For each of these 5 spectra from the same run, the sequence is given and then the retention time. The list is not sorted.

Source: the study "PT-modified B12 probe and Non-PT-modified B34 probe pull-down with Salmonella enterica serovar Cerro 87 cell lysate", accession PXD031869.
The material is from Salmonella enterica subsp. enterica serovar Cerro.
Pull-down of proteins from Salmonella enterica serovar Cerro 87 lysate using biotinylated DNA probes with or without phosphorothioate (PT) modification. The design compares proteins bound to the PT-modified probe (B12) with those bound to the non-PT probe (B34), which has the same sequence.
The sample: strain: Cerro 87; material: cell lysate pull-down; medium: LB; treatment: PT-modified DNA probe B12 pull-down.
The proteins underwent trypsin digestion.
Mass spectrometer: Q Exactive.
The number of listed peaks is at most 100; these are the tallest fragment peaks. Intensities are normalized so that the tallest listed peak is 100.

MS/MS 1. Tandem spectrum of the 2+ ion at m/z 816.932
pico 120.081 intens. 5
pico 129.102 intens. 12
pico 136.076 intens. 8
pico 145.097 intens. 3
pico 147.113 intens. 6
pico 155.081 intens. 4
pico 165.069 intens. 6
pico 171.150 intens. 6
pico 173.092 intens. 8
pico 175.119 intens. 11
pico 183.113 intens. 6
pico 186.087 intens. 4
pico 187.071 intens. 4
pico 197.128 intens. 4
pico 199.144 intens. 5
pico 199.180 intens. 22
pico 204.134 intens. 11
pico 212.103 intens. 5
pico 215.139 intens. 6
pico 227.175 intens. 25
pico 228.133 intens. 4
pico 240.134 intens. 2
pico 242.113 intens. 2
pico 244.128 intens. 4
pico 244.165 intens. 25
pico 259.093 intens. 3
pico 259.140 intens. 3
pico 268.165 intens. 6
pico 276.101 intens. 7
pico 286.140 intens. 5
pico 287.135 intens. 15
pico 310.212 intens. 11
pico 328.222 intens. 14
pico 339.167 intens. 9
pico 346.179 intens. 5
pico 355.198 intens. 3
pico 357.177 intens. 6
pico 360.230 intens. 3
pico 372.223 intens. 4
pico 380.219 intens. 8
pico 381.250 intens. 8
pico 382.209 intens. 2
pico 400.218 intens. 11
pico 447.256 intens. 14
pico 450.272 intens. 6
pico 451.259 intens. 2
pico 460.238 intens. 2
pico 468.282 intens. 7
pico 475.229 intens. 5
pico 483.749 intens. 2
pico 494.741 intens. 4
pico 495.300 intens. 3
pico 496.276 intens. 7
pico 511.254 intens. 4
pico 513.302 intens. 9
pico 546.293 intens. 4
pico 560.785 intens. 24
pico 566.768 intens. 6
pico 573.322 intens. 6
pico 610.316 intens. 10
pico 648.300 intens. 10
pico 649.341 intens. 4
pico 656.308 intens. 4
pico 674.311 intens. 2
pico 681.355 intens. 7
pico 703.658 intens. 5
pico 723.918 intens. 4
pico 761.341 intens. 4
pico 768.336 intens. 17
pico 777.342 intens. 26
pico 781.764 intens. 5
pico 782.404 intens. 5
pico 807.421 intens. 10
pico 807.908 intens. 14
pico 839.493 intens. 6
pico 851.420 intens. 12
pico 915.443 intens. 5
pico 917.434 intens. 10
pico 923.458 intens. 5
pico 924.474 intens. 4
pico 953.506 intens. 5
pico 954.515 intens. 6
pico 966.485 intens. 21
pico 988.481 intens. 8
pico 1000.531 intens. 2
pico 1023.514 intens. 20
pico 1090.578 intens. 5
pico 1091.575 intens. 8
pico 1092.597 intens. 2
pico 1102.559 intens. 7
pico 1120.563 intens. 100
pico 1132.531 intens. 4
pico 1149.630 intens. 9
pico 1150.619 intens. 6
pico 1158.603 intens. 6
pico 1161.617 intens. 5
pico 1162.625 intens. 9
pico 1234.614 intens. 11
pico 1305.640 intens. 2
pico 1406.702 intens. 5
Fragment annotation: y1 (147.11), y2 (204.13), y5 (447.26), y6 (610.32), y7 (681.36), y8 (782.40), y10 (966.49), y10(2+) (483.75), y11 (1023.51), y12 (1120.56), y12(2+) (560.79), y13 (1234.61), y14 (1305.64), y15 (1406.70), b2 (227.18), b3 (328.22), b5 (513.30), y1-H2O (129.10), y9-H2O (851.42), y10-NH3(2+) (475.23), y12-H2O (1102.56), b3-H2O (310.21), b4-H2O (381.25), b5-NH3 (496.28), a2 (199.18), internal-TA-CO (145.10), internal-PG (155.08), internal-TA (173.09), internal-AN (186.09), internal-LT-H2O (197.13), internal-NP (212.10), internal-LT (215.14), internal-GPS (242.11), internal-SGV (244.13), internal-PST (286.14), internal-TAN (287.14), internal-PGPS (339.17), internal-PSTA (357.18), internal-LTAN (400.22), internal-PGPSTA (511.25), Imm-Y (136.08)
Best candidate: ILTANPGPSTAYSGVGK
Probability correct: 99%
tR = 23.6 min

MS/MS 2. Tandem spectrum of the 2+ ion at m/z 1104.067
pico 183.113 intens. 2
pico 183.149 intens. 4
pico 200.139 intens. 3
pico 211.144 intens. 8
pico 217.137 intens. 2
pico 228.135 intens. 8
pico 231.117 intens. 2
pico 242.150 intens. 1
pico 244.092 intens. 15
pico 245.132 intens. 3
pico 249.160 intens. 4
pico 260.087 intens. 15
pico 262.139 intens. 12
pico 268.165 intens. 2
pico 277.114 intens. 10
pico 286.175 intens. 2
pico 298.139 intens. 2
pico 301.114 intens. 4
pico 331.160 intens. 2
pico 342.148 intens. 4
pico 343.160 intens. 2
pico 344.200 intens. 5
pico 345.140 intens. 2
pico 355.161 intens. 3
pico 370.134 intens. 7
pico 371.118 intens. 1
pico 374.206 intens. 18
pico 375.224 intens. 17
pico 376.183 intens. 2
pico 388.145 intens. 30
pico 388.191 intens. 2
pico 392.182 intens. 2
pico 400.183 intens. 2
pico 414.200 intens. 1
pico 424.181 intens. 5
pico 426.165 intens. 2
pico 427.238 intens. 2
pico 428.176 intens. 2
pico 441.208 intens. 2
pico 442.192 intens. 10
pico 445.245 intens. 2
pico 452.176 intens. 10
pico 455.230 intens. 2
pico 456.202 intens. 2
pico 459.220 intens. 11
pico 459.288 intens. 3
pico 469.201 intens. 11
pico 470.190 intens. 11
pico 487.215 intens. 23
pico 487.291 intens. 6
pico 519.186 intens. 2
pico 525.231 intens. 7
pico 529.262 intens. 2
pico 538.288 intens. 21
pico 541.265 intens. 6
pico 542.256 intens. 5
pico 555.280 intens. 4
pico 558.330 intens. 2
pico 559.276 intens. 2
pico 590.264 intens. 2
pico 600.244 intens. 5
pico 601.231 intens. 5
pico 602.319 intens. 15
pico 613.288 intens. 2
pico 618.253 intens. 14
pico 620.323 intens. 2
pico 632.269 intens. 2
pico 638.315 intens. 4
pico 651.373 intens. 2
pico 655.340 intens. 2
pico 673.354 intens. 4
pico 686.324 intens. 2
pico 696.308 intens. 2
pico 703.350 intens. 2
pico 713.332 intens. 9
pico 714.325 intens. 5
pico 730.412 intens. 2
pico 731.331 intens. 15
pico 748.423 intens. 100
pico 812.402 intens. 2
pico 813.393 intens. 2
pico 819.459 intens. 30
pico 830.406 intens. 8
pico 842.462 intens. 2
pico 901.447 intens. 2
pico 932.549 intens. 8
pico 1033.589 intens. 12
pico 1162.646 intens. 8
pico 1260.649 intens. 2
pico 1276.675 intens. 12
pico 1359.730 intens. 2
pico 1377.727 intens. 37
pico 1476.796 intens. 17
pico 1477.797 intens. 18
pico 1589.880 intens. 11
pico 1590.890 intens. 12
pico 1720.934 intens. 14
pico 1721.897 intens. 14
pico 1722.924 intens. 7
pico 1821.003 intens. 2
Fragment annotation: y2 (262.14), y3 (375.22), y4 (538.29), y5 (651.37), y6 (748.42), y7 (819.46), y8 (932.55), y9 (1033.59), y10 (1162.65), y11 (1276.68), y12 (1377.73), y13 (1476.80), y14 (1589.88), y15 (1720.93), b3 (260.09), b4 (388.15), b5 (487.22), b6 (618.25), b7 (731.33), b8 (830.41), y6-H2O (730.41), y12-H2O (1359.73), b4-H2O (370.13), b4-NH3 (371.12), b5-H2O (469.20), b5-NH3 (470.19), b6-H2O (600.24), b6-NH3 (601.23), b7-H2O (713.33), b8-H2O (812.40), a5 (459.22), a6 (590.26), internal-PL-CO (183.15), internal-QV-CO (200.14), internal-PL (211.14), internal-ML-CO (217.14), internal-QV (228.14), internal-VM (231.12), internal-DQ (244.09), internal-ML (245.13), internal-TLA-H2O (268.17), internal-TLA (286.18), internal-GDQ (301.11), internal-DQV (343.16), internal-VML (344.20), internal-TNE (345.14), internal-PLY (374.21), internal-YLD (392.18), internal-GDQV (400.18), internal-MLVT (445.25), internal-PLYL (487.29), internal-PLYLD (602.32), y13 13C (1477.80), y14 13C (1590.89)
Best candidate: SGDQVMLVTNETLAPLYLDK
Probability correct: 99%
tR = 51.7 min

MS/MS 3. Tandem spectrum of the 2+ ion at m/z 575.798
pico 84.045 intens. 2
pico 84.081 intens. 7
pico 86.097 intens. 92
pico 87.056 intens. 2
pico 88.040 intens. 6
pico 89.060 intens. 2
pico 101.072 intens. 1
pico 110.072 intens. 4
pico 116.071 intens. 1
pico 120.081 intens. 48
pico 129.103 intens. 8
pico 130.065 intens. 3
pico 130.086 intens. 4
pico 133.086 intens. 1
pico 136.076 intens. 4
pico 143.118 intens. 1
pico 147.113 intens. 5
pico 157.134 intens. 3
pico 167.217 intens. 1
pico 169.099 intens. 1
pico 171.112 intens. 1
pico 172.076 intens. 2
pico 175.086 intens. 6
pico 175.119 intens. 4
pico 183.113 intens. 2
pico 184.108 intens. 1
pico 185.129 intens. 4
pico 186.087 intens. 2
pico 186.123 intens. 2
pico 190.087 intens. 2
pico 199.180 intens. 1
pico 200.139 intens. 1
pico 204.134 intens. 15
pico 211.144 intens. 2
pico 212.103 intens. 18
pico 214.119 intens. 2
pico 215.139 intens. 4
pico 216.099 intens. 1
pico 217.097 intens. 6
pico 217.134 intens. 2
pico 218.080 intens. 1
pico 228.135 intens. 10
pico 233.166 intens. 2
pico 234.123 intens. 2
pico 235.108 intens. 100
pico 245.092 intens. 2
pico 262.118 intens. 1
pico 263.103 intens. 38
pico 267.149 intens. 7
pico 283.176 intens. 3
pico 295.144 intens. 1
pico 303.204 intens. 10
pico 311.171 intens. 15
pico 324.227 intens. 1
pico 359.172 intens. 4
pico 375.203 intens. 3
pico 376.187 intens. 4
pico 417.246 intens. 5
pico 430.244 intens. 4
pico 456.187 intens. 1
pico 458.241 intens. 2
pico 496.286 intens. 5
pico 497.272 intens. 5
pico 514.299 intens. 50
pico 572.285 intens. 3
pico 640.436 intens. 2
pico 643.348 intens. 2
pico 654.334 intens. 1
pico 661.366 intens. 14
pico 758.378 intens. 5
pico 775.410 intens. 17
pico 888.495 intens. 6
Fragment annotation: y1 (147.11), y2 (204.13), y3 (303.20), y4 (417.25), y5 (514.30), y6 (661.37), y7 (775.41), y8 (888.50), b2 (263.10), b3 (376.19), y1-H2O (129.10), y1-NH3 (130.09), y2-H2O (186.12), y5-NH3 (497.27), y7-NH3 (758.38), b2-H2O (245.09), a1 (88.04), a2 (235.11), internal-PN-CO (184.11), internal-IN-CO (200.14), internal-PN (212.10), internal-NV (214.12), internal-IN (228.14), internal-NF-CO (234.12), internal-NF (262.12), internal-PNV (311.17), internal-NFP (359.17), internal-FIN (375.20), internal-FPNV (458.24), Imm-K-NH3 (84.08), Imm-L/I (86.10), Imm-N (87.06), Imm-F (120.08)
Best candidate: DFINFPNVGK
Probability correct: 99%
tR = 40.8 min

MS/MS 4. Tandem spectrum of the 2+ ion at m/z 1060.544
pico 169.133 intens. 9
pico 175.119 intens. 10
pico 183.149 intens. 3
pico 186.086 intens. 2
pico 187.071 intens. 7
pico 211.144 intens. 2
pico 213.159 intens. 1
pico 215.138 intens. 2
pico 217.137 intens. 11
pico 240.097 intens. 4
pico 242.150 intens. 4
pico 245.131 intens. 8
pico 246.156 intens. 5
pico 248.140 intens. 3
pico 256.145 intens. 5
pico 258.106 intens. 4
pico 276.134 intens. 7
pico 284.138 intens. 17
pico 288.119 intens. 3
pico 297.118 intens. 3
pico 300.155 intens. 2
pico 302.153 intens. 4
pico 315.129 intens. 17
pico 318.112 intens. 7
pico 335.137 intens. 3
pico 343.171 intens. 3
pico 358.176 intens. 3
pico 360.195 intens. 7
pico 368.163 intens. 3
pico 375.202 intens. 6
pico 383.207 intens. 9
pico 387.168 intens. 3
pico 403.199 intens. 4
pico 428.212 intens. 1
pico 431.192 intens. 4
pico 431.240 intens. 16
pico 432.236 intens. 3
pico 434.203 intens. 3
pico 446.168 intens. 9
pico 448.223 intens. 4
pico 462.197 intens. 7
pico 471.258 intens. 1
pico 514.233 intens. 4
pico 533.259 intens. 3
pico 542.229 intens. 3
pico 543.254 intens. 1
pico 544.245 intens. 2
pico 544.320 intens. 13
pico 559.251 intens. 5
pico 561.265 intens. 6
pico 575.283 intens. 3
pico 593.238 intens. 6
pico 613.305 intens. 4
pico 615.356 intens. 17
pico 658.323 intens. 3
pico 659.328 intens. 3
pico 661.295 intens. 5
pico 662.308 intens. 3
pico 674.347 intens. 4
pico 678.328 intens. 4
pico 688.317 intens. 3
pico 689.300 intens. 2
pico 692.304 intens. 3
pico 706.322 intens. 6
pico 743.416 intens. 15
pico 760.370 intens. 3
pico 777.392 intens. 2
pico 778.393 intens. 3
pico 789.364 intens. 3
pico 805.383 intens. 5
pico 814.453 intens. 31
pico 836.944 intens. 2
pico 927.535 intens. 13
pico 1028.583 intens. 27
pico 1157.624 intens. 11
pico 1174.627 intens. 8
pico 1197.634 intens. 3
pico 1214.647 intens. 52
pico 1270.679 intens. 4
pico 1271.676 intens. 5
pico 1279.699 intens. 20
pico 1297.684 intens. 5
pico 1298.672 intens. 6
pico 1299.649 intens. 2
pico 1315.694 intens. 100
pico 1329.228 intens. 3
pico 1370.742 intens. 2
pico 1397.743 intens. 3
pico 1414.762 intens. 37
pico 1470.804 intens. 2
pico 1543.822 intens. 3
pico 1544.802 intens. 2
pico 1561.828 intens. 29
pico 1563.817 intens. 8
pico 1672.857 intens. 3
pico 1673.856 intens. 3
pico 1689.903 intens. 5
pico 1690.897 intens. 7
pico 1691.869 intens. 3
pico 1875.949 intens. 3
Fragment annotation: y1 (175.12), y2 (246.16), y3 (360.20), y4 (431.24), y5 (544.32), y6 (615.36), y7 (743.42), y8 (814.45), y9 (927.54), y10 (1028.58), y11 (1157.62), y12 (1214.65), y13 (1315.69), y14 (1414.76), y15 (1561.83), y16 (1689.90), y18 (1875.95), b2 (245.13), b3 (302.15), b4 (431.19), b5 (559.25), b6 (706.32), b7 (805.38), y3-NH3 (343.17), y13-H2O (1297.68), y13-NH3 (1298.67), y14-NH3 (1397.74), y15-H2O (1543.82), y15-NH3 (1544.80), b5-NH3 (542.23), b6-H2O (688.32), b6-NH3 (689.30), a2 (217.14), a4 (403.20), a6 (678.33), a7 (777.39), internal-AN (186.09), internal-GE (187.07), internal-TI (215.14), internal-EQ-H2O (240.10), internal-QF-CO (248.14), internal-EQ (258.11), internal-QF (276.13), internal-TGE (288.12), internal-GEQ-H2O (297.12), internal-GEQ (315.13), internal-MGE (318.11), internal-QFV (375.20), internal-MGEQ (446.17), internal-GEQF (462.20), y16 13C (1690.90)
Best candidate: LMGEQFVTGETIAQALANAR
Probability correct: 99%
tR = 55.0 min

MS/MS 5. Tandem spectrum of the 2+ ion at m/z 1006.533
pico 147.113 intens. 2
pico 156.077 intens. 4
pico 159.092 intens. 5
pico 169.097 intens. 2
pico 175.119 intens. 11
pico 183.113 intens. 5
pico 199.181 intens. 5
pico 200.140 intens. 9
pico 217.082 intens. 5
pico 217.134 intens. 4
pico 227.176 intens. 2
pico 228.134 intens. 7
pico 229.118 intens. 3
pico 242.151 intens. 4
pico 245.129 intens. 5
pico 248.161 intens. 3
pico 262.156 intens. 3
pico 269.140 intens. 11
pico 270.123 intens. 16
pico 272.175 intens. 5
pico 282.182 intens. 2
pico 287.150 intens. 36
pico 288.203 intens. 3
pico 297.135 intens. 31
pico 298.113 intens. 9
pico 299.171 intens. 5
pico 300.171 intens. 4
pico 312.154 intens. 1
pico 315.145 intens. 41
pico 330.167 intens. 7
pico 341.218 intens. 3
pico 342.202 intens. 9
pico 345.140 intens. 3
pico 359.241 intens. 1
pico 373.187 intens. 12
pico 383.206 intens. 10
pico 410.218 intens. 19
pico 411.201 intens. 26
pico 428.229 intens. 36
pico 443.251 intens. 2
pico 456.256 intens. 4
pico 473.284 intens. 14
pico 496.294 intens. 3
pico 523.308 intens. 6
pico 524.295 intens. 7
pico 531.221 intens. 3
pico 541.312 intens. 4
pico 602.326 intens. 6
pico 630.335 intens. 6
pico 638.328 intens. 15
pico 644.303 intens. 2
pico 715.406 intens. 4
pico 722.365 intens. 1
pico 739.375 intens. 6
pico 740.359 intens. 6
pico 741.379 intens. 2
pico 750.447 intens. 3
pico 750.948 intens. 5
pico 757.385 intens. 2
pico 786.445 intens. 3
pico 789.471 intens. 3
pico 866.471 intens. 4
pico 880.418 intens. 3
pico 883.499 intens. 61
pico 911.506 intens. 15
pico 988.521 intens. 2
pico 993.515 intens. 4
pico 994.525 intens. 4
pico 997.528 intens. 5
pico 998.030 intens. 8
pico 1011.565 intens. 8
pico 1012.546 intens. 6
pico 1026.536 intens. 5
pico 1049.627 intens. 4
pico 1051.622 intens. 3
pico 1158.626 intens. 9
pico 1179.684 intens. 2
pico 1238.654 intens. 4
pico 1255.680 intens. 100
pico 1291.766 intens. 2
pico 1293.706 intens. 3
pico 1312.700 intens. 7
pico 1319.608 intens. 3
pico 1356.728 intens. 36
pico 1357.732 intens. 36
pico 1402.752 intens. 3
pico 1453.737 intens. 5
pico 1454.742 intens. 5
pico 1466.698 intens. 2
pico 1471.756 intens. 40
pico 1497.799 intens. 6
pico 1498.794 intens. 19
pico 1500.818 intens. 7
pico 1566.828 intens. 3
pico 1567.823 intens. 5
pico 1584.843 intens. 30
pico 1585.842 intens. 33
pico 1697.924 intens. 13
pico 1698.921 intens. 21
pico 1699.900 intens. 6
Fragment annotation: y1 (175.12), y2 (288.20), y3 (359.24), y4 (473.28), y5 (602.33), y6 (715.41), y7 (786.45), y8 (883.50), y9 (1011.57), y10 (1158.63), y11 (1255.68), y12 (1356.73), y13 (1471.76), y14 (1584.84), y15 (1697.92), b2 (315.15), b3 (428.23), b4 (541.31), b6 (757.39), y4-NH3 (456.26), y8-NH3 (866.47), y9-NH3 (994.53), y11-NH3 (1238.65), y13-H2O (1453.74), y14-H2O (1566.83), y14-NH3 (1567.82), b2-H2O (297.14), b3-H2O (410.22), b3-NH3 (411.20), b4-H2O (523.31), b5-H2O (638.33), b6-H2O (739.38), b6-NH3 (740.36), a2 (287.15), parent-H2O(2+) (997.53), parent-NH3(2+) (998.03), internal-PA (169.10), internal-II-CO (199.18), internal-DT (217.08), internal-PF-CO (217.13), internal-II (227.18), internal-ID (229.12), internal-PF (245.13), internal-WI-CO (272.18), internal-PAL (282.18), internal-NAI (299.17), internal-WI (300.17), internal-IDT-H2O (312.15), internal-IDT (330.17), internal-IID (342.20), internal-PFQ (373.19), internal-IIDT (443.25), Imm-W (159.09), y12 13C (1357.73), y13-H2O 13C (1454.74), y14 13C (1585.84), y15 13C (1698.92)
Best candidate: QWIIDTPFQPALENAIR
Probability correct: 99%
tR = 55.9 min